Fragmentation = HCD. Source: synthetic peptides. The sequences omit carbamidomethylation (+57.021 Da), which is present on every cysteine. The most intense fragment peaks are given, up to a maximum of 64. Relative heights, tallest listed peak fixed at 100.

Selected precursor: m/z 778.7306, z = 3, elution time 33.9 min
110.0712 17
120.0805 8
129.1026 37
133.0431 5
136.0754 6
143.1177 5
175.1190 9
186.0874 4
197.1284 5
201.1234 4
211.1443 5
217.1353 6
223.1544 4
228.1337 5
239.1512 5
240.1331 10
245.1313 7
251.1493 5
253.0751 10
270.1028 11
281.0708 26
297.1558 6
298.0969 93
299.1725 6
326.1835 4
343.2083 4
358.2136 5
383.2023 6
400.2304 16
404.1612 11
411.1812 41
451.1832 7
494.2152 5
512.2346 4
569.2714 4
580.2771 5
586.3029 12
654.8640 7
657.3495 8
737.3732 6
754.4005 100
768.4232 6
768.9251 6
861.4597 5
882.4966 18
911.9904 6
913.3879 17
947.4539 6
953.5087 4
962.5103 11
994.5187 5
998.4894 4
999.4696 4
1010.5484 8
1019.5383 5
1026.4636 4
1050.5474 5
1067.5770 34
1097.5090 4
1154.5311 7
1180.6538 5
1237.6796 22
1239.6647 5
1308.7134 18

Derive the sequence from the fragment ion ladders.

Neutral precursor mass: 2333.170 Da, from m/z 778.7306 at charge 3+.

y series | from C-terminus | start H2O + H+ (19.018):
y1 175.1190: +156.1012 = R
y3 343.2083: +168.0893 = maybe A + P; order not shown
y4 400.2304: +57.0221 = G
y5 586.3029: +186.0725 = W
y6 657.3495: +71.0466 = A
y7 754.4005: +97.0510 = P
y8 882.4966: +128.0961 = K
y9 1010.5484: +128.0518 = Q
y10 1067.5770: +57.0286 = G
y11 1180.6538: +113.0768 = L/I
y12 1237.6796: +57.0258 = G
y13 1308.7134: +71.0338 = A
Subtract the last y ion from the whole peptide (MH+): 1025.46 = a stretch that the mass alone does not identify

b series, N-terminal residue first, counted from a proton (1.007):
b2 298.0969: +297.0896 = maybe C(+57.02) + H; order not shown
b3 411.1812: +113.0843 = L/I
b4 512.2346: +101.0534 = T
b ion 913.3879: +401.1533 = a stretch that the mass alone does not identify
b ion 1026.4636: +113.0757 = L/I
b ion 1097.5090: +71.0454 = A
b ion 1154.5311: +57.0221 = G

These steps get as far as [gap 297.0896]LT[gap 401.1533]LAGLGQKPAWG[gap 168.0893]R, leaving the gaps open. L stands for leucine or isoleucine, which have the same mass.

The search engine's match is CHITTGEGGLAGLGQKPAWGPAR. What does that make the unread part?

Gap 297.0896 -> C[Carbamidomethyl]H (297.090)
Gap 401.1533 -> TGEGG (401.155)
Gap 168.0893 -> PA (168.090)
Calculated mass 2333.170 Da; observed 2333.170 Da.

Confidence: 99%
Assignments: y1 = 175.1190; y3 = 343.2083; y4 = 400.2304; y5 = 586.3029; y6 = 657.3495; y7 = 754.4005; y8 = 882.4966; y9 = 1010.5484; y10 = 1067.5770; y11 = 1180.6538; y12 = 1237.6796; y13 = 1308.7134; y13^2 = 654.8640; y16^2 = 768.4232; y18^2 = 861.4597; y19^2 = 911.9904; y20^2 = 962.5103; b2 = 298.0969; b3 = 411.1812; b4 = 512.2346; b9 = 913.3879; b10 = 1026.4636; b11 = 1097.5090; b12 = 1154.5311; y3-17 = 326.1835; y4-17 = 383.2023; y7-17 = 737.3732; y10-17 = 1050.5474; y20-18^2 = 953.5087; b4-18 = 494.2152; a1 = 133.0431; a2 = 270.1028; internal GQ = 186.0874; internal HI-28 = 223.1544; internal GGL = 228.1337; internal HI = 251.1493; internal LGQ = 299.1725; imm. H = 110.0712; y16^2 13C = 768.9251